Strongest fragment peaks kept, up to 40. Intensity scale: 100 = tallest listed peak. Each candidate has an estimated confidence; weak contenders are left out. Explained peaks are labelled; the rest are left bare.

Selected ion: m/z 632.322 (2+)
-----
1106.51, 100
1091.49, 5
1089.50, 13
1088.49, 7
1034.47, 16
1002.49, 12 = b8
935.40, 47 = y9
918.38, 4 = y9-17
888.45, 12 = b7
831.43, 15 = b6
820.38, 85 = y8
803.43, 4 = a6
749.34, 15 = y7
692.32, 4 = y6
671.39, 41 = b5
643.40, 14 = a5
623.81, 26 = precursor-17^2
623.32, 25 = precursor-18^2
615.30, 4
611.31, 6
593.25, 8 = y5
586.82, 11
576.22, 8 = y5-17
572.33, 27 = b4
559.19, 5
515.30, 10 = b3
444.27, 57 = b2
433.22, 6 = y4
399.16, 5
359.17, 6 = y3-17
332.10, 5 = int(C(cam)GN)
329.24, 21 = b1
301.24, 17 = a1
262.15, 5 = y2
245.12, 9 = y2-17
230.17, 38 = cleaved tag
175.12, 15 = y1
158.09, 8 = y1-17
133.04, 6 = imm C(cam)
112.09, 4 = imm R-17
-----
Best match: (tmt)-VDAGVC(cam)GNSR [almost certain]
PTMs: a TMT 6/10/11-plex tag on the N-terminus and carbamidomethylation on C6 | Formula: C47[13C]4H87N16[15N]O18S | Calculated monoisotopic mass: 1262.6240 Da | Matched intensity: 76% | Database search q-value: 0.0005 | Taxon: Chlamydomonas reinhardtii

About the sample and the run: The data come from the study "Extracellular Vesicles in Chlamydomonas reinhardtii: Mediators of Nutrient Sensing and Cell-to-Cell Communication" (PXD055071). organism=Chlamydomonas reinhardtii. Sample details: material: extracellular vesicles from culture medium. Protease: trypsin. Fragmentation: HCD; instrument: Orbitrap Fusion.